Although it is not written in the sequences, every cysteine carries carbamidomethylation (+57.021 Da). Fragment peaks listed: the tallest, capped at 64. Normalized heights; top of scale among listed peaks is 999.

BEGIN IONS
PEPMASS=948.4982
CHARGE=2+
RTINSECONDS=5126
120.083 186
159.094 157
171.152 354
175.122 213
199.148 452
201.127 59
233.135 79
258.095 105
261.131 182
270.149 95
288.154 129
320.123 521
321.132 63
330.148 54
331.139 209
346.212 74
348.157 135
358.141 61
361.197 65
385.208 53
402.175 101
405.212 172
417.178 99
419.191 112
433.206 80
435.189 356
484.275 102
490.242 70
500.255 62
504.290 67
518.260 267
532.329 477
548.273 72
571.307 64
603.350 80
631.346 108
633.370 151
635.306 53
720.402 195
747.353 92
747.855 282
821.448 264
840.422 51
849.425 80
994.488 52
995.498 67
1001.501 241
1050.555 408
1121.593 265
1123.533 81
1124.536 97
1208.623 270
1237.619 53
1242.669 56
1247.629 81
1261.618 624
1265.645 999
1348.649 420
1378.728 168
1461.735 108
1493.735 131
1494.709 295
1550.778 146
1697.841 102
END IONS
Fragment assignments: 633.370 [y5], 720.402 [y6 +S], 821.448 [y7 +T], 1050.555 [y9 +TQ], 1121.593 [y10 +A], 1208.623 [y11 +S], 1265.645 [y12 +G], 1378.728 [y13 +I], 1550.778 [y15 +GD], 1697.841 [y16 +F], 849.425 [y16++], 346.212 [b3 +VVF], 518.260 [b5 +GD], 631.346 [b6 +I], 1247.629 [y12-H2O], 840.422 [y16-H2O++], 603.350 [a6], 320.123 [int(FGD)], 419.191 [int(VFGD)], 433.206 [int(FGDI)]
Interpretation: VVFGDIGSATQTSTPFLR (very strong)
PTMs: none | Molecular formula: C85H134N22O27 | Error: +1.6 ppm | Matched intensity: 39% | Cleavages seen: 10 of 17 | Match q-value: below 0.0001 | Neutral mass: 1894.982 Da
Looks chimeric with: SGWAPCIEFDTQGAVTR, 2+, precursor 947.94. Ions: 331.139 [b3], 402.175 [b4], 994.488 [y9], 1123.533 [y10]

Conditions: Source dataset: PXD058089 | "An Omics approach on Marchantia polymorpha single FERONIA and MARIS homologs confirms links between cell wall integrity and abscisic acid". Sample organism: Marchantia polymorpha. Sample conditions: run type: fraction series; material: thallus with rhizoids; pooled conditions: Tak-1, Tak-2, Mpfer-1, Mpmri-1; extract: strong cation exchange fractionation; fraction: SCX fraction 8. Enzyme: trypsin. Measured on Q Exactive Plus (HCD).